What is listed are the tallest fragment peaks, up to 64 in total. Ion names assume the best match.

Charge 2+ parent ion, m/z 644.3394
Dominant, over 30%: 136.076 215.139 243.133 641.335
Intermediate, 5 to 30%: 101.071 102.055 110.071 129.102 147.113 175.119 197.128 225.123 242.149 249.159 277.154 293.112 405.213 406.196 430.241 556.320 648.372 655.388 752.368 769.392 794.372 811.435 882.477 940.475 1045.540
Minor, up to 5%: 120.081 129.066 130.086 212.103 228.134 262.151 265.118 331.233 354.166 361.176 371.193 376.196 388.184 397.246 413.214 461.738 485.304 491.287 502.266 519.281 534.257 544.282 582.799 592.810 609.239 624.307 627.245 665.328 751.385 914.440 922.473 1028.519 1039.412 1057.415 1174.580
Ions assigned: 101.07 is immonium Q | 102.06 is immonium E | 136.08 is immonium Y | 175.12 is y1 | 212.10 is internal-PN | 215.14 is a2 | 225.12 is b2-H2O | 242.15 is internal-LQ | 243.13 is b2 | 249.16 is internal-YL-CO | 262.15 is y2 | 265.12 is internal-EY-CO | 277.15 is internal-YL | 293.11 is internal-EY | 376.20 is y7-H2O++ | 388.18 is b3-H2O | 405.21 is internal-YLQ | 406.20 is b3 | 413.21 is y4-NH3 | 430.24 is y4 | 491.29 is a4 | 502.27 is internal-YLQP | 519.28 is b4 | 534.26 is internal-EYLQ | 544.28 is y5 | 624.31 is y6-NH3 | 641.34 is y6 | 751.39 is y7-H2O | 752.37 is y7-NH3 | 769.39 is y7 | 882.48 is y8 | 1028.52 is y9-NH3 | 1045.54 is y9 | 1174.58 is y10
Peptide call: IEYLQPNPASR, probability 99%
Molecular formula: C57H90N16O18
Monoisotopic mass: 1286.6619 Da
Error: +1.8 ppm
Share of listed intensity explained: 75%
Neutral mass: 1286.664 Da

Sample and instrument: Material from Homo sapiens was analysed. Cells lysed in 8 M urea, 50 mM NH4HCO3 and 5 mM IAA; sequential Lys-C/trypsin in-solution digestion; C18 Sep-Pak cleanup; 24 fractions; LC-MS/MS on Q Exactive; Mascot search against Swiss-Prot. Sample conditions: run type: fraction series; strain: Hep3B; material: cells; health: hepatocellular carcinoma; method: Q Exactive, data-dependent LC-MS/MS; fraction: fraction 3. Method used for fragmentation: HCD.